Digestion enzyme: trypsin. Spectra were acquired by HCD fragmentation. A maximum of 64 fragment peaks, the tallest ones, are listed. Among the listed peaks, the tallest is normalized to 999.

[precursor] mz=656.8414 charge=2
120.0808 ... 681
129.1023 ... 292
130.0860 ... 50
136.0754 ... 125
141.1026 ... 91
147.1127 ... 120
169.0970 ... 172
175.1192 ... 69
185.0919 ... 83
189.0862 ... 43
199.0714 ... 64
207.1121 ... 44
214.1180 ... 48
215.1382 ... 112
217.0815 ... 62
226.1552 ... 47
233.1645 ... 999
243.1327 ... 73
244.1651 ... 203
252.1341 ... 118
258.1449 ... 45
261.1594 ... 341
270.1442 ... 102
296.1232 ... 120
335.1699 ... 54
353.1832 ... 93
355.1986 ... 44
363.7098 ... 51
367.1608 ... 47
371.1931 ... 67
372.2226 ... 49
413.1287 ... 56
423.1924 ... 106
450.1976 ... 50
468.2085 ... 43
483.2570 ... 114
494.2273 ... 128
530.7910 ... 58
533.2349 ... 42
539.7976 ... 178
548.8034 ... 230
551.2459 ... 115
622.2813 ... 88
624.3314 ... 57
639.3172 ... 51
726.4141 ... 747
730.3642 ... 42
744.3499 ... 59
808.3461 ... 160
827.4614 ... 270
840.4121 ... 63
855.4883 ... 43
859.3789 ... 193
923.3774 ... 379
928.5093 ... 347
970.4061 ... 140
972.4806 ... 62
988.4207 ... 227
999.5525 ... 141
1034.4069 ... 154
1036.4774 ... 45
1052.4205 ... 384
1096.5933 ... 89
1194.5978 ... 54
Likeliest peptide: ESPATTPSGLQPK
Confidence: secure
Other contenders: n/a
PTMs: none | Formula: C56H93N15O21 | Mass error: +0.9 ppm | Matched intensity: 39% | Backbone bonds with an ion: 8 of 12 | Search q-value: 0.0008 | Observed mass: 1311.668 Da | Residues whose order the peaks leave open: E1-S2, P7-L10
Peak labels:
- 129.10: y1-H2O
- 130.09: y1-NH3
- 147.11: y1
- 189.09: a2
- 199.07: b2-H2O
- 217.08: b2
- 226.16: y2-H2O
- 244.17: y2
- 252.13: internal PAT-H2O
- 258.14: internal SGL
- 270.14: internal PAT
- 296.12: b3-H2O
- 355.20: y3-NH3
- 363.71: y7²⁺
- 367.16: b4-H2O
- 371.19: internal PATT
- 372.22: y3
- 468.21: b5-H2O
- 483.26: internal PSGLQ
- 539.80: y11-H2O²⁺
- 548.80: y11²⁺
- 726.41: y7
- 827.46: y8
- 928.51: y9
- 999.55: y10
- 1096.59: y11